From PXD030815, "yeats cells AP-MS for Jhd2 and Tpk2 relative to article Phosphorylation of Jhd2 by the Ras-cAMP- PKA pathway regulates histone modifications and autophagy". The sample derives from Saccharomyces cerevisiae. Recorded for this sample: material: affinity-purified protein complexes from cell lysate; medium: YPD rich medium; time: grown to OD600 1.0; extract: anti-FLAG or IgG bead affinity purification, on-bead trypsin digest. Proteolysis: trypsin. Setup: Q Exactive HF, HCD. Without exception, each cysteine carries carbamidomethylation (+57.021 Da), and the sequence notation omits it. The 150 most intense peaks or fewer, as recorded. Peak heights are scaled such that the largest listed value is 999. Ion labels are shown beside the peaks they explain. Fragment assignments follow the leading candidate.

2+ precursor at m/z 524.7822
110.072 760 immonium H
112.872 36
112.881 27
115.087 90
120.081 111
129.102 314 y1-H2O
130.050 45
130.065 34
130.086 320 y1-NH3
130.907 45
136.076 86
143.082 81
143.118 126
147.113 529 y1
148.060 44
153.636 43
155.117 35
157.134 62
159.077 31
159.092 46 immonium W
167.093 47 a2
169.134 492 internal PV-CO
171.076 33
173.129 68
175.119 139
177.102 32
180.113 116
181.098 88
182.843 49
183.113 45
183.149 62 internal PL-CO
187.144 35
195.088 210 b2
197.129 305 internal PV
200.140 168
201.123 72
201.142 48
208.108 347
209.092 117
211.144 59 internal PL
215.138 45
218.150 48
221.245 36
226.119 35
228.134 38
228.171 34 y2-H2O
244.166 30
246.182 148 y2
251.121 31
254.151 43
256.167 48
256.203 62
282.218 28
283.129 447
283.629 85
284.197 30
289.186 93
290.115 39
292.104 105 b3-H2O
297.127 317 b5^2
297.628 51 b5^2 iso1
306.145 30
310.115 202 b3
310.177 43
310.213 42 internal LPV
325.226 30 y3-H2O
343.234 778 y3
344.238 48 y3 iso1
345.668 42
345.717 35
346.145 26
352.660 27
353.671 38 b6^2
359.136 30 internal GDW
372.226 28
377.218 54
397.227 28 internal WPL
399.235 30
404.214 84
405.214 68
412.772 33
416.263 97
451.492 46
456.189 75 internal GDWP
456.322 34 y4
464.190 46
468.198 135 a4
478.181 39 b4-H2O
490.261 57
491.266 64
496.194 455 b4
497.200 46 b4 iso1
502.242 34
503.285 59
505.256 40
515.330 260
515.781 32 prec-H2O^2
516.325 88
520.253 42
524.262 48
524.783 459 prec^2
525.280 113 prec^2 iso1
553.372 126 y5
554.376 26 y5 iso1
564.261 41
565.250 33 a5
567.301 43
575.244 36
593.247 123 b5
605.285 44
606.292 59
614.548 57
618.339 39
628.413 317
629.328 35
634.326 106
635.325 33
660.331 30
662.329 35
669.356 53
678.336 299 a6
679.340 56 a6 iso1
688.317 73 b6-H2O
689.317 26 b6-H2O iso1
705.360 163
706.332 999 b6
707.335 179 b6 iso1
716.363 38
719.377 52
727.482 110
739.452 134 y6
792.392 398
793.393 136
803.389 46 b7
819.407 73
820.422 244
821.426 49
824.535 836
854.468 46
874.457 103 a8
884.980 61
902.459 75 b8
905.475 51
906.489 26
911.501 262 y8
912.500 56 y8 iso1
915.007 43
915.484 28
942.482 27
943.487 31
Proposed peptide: HGDWPLPVK, probability 99%
PTMs: none; Precursor mass error: -0.3 ppm; Explained intensity: 53%; Backbone bonds with an ion: 8 of 8; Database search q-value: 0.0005; Specificity: one end was not made by the enzyme; Order not fixed by the main ion series: none